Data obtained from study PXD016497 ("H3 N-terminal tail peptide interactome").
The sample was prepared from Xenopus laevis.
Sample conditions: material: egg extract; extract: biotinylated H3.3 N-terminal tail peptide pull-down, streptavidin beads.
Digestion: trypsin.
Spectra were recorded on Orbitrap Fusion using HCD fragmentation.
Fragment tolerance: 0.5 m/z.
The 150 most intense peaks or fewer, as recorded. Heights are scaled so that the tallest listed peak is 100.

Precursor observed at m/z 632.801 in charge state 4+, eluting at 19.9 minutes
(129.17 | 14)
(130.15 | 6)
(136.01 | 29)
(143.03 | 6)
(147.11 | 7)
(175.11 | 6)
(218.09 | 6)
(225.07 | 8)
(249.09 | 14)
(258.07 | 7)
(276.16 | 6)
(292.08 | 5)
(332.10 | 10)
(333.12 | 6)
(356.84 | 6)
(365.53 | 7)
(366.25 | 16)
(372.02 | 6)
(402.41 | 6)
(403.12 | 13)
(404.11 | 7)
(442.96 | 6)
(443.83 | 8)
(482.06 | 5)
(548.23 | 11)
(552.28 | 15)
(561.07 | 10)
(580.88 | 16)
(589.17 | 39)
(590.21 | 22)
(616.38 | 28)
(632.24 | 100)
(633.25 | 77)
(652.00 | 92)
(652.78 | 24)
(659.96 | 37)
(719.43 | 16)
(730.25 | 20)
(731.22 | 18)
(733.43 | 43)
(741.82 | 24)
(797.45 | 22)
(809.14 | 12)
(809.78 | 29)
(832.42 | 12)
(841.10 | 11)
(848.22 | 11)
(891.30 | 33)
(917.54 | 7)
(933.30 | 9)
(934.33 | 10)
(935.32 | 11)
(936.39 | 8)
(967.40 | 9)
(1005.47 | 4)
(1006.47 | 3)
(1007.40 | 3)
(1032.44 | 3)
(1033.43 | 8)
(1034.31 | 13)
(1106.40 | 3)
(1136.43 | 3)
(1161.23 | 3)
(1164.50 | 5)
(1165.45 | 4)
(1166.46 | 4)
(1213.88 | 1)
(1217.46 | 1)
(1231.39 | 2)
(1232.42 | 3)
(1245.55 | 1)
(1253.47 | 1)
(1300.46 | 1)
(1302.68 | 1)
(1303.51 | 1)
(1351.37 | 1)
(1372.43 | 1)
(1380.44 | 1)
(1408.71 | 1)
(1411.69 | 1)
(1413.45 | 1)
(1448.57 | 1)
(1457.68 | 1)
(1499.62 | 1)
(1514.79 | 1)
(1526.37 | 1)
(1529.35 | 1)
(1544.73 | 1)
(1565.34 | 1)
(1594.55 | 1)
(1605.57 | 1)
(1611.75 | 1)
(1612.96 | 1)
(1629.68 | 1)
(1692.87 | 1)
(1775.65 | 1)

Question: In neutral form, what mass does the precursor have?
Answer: First m/z − 1.00728, then × 4: 2527.175 Da.

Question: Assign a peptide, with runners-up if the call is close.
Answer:
- HSDAASNVALHGAAYQSSTAGEANAK (0.99)

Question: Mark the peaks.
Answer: {"147.11": "y1", "218.09": "y2", "332.10": "y3", "403.12": "y4", "589.17": "y6", "659.96": "y7", "848.22": "y9", "935.32": "y10", "730.25": "y23+++", "225.07": "b2", "482.06": "b5", "552.28": "b11++", "580.88": "b12++", "616.38": "b13++", "652.00": "b14++", "733.43": "b15++", "797.45": "b16++", "841.10": "b17++", "561.07": "b17+++", "917.54": "y10-H2O", "136.01": "immonium Y", "936.39": "y10 13C"}

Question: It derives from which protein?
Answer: Pentraxin fusion protein isoform X1 (ptx.S, A0A8J1N113), residues 596 to 621 (shared; other genes: 2).